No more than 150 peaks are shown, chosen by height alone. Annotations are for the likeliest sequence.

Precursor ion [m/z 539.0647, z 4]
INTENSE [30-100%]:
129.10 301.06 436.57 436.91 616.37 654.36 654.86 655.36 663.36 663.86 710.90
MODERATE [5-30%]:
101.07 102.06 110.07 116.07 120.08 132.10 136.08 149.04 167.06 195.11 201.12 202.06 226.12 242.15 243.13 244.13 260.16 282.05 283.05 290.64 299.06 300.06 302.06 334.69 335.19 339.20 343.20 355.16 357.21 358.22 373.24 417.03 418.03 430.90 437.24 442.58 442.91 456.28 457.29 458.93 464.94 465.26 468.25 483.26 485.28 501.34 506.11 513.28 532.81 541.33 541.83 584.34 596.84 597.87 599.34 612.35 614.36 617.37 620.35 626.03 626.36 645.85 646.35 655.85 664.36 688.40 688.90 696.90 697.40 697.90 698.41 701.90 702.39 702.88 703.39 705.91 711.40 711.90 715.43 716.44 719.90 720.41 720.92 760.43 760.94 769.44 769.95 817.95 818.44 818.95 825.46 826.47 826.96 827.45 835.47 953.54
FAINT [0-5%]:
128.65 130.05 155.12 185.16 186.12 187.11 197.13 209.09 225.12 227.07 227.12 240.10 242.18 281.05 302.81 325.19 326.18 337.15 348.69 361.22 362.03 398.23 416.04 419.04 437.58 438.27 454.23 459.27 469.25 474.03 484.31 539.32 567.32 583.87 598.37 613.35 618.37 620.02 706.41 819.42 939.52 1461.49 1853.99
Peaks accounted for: 654.36 -> b11-H2O++, 654.86 -> b11-H2O++ isotope, 663.36 -> b11++, 616.37 -> y5, 663.86 -> b11++ isotope, 710.90 -> b12-H2O++, 655.36 -> b11-H2O++ 2nd isotope, 711.40 -> b12-H2O++ isotope, 242.15 -> y2-H2O, 719.90 -> b12++, 132.10 -> y1, 599.34 -> y5-NH3, 243.13 -> y2-NH3, 617.37 -> y5 isotope, 456.28 -> LVDK internal, 715.43 -> y6, 483.26 -> b4-H2O, 664.36 -> b11++ 2nd isotope, 357.21 -> DKL internal, 826.96 -> b14++, 817.95 -> b14-H2O++, 260.16 -> y2, 711.90 -> b12-H2O++ 2nd isotope, 827.45 -> b14++ isotope, 442.58 -> b11+++, 760.43 -> b13-H2O++, 584.34 -> y10-NH3++, 716.44 -> y6 isotope, 532.81 -> b9-H2O++, 102.06 -> a1, 596.84 -> b10-H2O++, 442.91 -> b11+++ isotope, 457.29 -> LVDK internal isotope, 485.28 -> b8++, 373.24 -> y3, 343.20 -> VDK internal, 358.22 -> DKL internal isotope, 769.44 -> b13++, 513.28 -> RLQD internal, 101.07 -> imm(Q), 501.34 -> y4, 760.94 -> b13-H2O++ isotope, 355.16 -> b3-H2O, 484.31 -> y4-NH3, 348.69 -> b6-H2O++, 227.07 -> b2-H2O
Assignment: EDKKNVVRLQDLVDKLQL, probability 90%
Modified residues: none | Formula: C94H165N27O30 | Matched intensity: 44% | Bonds covered: 8 of 17 | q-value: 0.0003 | Precursor neutral mass: 2152.230 Da | Order taken from the database: E1-R8, L9-D11

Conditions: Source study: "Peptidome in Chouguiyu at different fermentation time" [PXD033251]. In terms of species, the sample is from Siniperca chuatsi. Experimental condition: material: fermented fish (Chouguiyu); treatment: spontaneous fermentation; time: 8 days fermentation; extract: peptide extract (0.01 M HCl, ethanol deproteinised). The peptides under study were measured in the absence of a protease digestion step. Instrument: Q Exactive HF (fragmentation by HCD).